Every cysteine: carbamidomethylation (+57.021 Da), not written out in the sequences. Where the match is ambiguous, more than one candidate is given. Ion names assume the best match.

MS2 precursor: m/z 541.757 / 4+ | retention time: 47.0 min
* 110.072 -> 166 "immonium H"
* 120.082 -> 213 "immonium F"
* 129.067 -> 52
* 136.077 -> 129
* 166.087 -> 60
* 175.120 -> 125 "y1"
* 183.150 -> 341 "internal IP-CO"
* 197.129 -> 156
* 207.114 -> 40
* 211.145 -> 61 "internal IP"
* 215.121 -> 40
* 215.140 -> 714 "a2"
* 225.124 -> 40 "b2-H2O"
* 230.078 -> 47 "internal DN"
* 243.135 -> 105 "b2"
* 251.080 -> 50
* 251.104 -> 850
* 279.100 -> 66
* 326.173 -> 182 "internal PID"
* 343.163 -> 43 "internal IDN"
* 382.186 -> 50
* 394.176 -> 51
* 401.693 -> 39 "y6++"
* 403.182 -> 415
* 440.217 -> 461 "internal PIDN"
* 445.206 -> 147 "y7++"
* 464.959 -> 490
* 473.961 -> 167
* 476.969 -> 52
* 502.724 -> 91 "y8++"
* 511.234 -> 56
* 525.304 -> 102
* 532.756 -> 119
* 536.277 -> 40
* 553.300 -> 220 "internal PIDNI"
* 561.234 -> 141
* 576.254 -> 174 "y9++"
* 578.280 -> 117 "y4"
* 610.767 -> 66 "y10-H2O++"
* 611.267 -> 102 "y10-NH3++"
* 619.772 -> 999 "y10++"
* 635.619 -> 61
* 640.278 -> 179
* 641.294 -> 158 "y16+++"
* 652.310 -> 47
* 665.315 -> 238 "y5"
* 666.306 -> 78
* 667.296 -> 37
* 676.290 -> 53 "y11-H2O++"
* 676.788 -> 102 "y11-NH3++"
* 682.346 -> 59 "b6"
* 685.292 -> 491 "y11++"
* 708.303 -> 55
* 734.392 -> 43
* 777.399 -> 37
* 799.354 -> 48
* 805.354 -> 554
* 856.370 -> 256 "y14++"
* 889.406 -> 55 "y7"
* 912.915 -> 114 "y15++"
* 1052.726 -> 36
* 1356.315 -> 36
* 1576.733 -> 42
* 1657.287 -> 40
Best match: EIPIDNIMSFDSHSHHER [confident]
Modifications: none
Explained intensity: 58%
Species: Homo sapiens
Precursor neutral mass: 2162.999 Da
Order taken from the database: E1-I2, D5-N6, H15-E17

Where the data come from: The sample was taken from Homo sapiens. The data were collected using HCD fragmentation.